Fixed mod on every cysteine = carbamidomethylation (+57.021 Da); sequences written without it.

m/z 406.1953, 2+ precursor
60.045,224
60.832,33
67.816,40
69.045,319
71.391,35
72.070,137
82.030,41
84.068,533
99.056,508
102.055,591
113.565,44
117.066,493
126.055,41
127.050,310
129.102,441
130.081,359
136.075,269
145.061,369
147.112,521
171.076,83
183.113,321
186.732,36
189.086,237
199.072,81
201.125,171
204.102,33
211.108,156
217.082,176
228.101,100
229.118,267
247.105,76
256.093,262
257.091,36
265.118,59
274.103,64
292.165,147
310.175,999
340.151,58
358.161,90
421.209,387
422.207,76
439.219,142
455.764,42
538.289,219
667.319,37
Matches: {"GSEVEYK": 0.99}
Formula: C35H54N8O14
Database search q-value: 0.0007
Protein match: Large ribosomal subunit protein uL10 (rplJ, P66050)
Location: 48-54
Protein's organism: Streptococcus pneumoniae
Neutral mass: 810.376 Da
Ion assignments:
60.045: immonium S
102.055: immonium E
117.066: a2
127.050: b2-H2O
129.102: y1-H2O
136.075: immonium Y
145.061: b2
147.112: y1
189.086: SE-CO internal
199.072: SE-H2O internal
201.125: EV-CO internal
211.108: EV-H2O internal
217.082: SE internal
229.118: EV internal
256.093: b3-H2O
274.103: b3
292.165: y2-H2O
310.175: y2
340.151: EVE-H2O internal
358.161: EVE internal
421.209: y3-H2O
439.219: y3
538.289: y4

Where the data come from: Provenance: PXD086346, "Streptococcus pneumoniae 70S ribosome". Sampled organism(s): Streptococcus pneumoniae TIGR4. Recorded for this sample: strain: TIGR4; material: purified 70S ribosome; extract: in-gel trypsin digest, three gel slices. The peptides come from proteins digested with trypsin. Analysis was carried out on Q Exactive HF.